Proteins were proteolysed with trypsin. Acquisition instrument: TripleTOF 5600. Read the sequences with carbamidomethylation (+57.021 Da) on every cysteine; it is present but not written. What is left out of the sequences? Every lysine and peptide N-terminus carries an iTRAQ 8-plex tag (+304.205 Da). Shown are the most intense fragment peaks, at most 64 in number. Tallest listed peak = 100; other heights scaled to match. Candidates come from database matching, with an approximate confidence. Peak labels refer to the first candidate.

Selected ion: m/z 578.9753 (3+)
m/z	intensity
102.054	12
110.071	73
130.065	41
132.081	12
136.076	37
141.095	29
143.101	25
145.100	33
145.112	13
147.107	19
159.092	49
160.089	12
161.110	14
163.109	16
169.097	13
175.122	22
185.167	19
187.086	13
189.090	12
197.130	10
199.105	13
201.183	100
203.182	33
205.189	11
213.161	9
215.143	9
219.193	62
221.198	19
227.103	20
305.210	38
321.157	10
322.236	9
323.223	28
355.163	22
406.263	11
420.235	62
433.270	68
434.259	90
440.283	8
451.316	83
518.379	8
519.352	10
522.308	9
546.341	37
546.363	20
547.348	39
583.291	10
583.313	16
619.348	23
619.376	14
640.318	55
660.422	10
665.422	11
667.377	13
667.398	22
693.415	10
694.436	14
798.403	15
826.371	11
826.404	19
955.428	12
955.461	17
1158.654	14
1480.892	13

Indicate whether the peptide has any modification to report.
Yes. Modification(s): deamidation on N1.

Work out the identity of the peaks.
[(451.32, "y1"), (420.24, "b1"), (640.32, "b3"), (159.09, "imm W"), (136.08, "imm Y"), (667.40, "y3"), (826.40, "b4"), (955.46, "b5"), (583.31, "b2"), (102.05, "imm E")]

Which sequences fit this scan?
N[Deamidated]YGWELSEK
Estimated confidence: 99%

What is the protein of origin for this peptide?
Glutathione reductase (Ahy_A05g021745, A0A445CYF4), residues 97 to 105; number of other genes with the same peptide: 1.

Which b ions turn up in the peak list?
b1, b2, b3, b4 and b5.

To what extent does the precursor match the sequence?
The error is -2.6 ppm relative to the theoretical m/z of 578.9768.